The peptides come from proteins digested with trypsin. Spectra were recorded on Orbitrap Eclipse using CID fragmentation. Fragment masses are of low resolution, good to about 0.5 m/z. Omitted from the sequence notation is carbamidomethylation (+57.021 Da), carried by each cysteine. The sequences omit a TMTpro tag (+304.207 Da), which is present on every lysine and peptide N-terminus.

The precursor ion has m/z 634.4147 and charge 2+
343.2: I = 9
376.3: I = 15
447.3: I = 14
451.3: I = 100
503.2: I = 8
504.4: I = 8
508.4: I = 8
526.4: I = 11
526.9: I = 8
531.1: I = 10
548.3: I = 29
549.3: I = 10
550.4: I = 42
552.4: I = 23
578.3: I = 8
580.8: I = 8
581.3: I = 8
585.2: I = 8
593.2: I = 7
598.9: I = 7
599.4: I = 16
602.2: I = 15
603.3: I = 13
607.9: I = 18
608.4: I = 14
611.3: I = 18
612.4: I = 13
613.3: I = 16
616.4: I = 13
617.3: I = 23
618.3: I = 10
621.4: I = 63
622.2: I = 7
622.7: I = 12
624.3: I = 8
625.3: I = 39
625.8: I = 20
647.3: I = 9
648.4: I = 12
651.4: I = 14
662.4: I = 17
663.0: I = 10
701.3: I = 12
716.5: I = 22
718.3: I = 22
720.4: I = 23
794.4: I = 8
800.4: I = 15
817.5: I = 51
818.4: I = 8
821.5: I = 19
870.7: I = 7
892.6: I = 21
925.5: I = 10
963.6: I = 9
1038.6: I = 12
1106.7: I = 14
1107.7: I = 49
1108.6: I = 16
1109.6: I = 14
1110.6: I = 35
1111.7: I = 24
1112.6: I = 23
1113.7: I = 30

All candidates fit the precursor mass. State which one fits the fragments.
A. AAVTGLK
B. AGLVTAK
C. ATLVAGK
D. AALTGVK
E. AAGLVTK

Answer: E

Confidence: 90%
Marked peaks:
  376.3 b1
  447.3 b2
  451.3 y1
  504.4 b3
  552.4 y2
  599.4 b4-H2O
  617.3 b4
  618.3 b4 M+1
  625.3 prec-H2O++
  651.4 y3
  716.5 b5
  817.5 b6
  818.4 b6 M+1
  821.5 y5
  892.6 y6